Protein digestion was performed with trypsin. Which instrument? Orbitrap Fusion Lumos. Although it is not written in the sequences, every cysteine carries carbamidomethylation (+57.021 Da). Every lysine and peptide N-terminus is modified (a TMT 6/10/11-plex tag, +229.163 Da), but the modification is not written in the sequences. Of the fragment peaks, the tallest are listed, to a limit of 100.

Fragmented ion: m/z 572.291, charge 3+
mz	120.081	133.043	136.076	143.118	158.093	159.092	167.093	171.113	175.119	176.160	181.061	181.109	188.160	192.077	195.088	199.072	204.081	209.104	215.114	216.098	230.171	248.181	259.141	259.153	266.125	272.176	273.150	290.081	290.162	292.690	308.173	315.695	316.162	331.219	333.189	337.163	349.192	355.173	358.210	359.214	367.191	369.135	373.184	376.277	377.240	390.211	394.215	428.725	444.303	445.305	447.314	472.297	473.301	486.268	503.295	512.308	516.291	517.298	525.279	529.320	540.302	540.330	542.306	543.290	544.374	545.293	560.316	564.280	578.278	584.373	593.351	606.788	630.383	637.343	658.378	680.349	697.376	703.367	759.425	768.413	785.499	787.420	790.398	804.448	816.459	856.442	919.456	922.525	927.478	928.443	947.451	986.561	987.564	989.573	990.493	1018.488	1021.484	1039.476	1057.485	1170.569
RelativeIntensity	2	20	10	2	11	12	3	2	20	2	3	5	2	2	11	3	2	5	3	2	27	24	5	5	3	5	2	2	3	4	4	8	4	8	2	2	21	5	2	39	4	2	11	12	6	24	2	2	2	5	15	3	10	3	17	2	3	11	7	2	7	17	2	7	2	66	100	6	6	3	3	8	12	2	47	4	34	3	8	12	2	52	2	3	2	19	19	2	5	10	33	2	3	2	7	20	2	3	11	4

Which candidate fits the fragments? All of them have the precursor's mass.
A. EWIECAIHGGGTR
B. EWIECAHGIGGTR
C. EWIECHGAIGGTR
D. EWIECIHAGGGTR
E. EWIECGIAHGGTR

Option B.

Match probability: 99%
Annotation:
- y1, 175.119
- y3, 333.189
- y4, 390.211
- y5, 503.295
- y6, 560.316
- y7, 697.376
- y7(2+), 349.192
- y8, 768.413
- y9, 928.443
- y10, 1057.485
- y11, 1170.569
- b1, 359.214
- b2, 545.293
- b3, 658.378
- b4, 787.420
- b5, 947.451
- b6, 1018.488
- b7(2+), 578.278
- b8(2+), 606.788
- y1-NH3, 158.093
- y2-NH3, 259.141
- y3-NH3, 316.162
- y4-NH3, 373.184
- y5-NH3, 486.268
- y6-H2O, 542.306
- y6-NH3, 543.290
- y7-NH3, 680.349
- y10-H2O, 1039.476
- a1, 331.219
- a2, 517.298
- a3, 630.383
- a4, 759.425
- a5, 919.456
- a6, 990.493
- internal-GI-CO, 143.118
- internal-HG-CO, 167.093
- internal-GI, 171.113
- internal-AH-CO, 181.109
- internal-HG, 195.088
- internal-AH, 209.104
- internal-GGT, 216.098
- internal-AHG, 266.125
- internal-EC, 290.081
- internal-HGI, 308.173
- internal-CAH, 369.135
- imm(C(cam)), 133.043
- imm(W), 159.092
- intact tag, 230.171